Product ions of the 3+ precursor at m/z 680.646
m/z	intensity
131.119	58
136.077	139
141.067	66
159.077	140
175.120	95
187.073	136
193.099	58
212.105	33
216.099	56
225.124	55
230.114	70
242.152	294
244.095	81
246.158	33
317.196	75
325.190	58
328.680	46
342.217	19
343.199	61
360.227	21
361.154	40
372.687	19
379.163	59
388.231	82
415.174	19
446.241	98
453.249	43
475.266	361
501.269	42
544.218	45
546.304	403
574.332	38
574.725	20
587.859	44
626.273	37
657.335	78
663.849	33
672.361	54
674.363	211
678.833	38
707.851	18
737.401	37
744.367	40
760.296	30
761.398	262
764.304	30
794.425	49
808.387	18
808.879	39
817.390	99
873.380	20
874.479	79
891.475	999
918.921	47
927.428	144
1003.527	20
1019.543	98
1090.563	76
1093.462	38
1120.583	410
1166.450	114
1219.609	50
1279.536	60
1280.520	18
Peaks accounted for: 175.120 is y(1); 246.158 is y(2); 317.196 is y(3); 388.231 is y(4); 475.266 is y(5); 546.304 is y(6); 674.363 is y(7); 761.398 is y(8); 874.479 is y(9); 1003.527 is y(10); 1090.563 is y(11); 1219.609 is y(12); 678.833 is y(13)²⁺; 817.390 is y(16)²⁺; 927.428 is y(18)²⁺; 187.073 is b(2); 244.095 is b(3); 1166.450 is b(11); 1279.536 is b(12); 657.335 is y(7)-NH3; 328.680 is y(7)-H2O²⁺; 744.367 is y(8)-NH3; 372.687 is y(8)-NH3²⁺; 808.387 is y(16)-H2O²⁺; 808.879 is y(16)-NH3²⁺; 918.921 is y(18)-NH3²⁺; 574.725 is b(11)-H2O²⁺; 159.077 is a(2); 216.099 is a(3); 212.105 is internal ASA-H2O; 230.114 is internal ASA; 415.174 is internal GYGH; 136.077 is imm Y
What it could be:
* GEGYGYGHESELSQASAAAR 99%
Modifications: none; From protein: RNA-binding protein 4 (RBM4, Q9BWF3); Residues: 322-341; Neutral mass: 2038.916 Da; Order taken from the database: G1-E2, G5-G7

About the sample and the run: The sample is from Homo sapiens. Fragment ions were generated by HCD.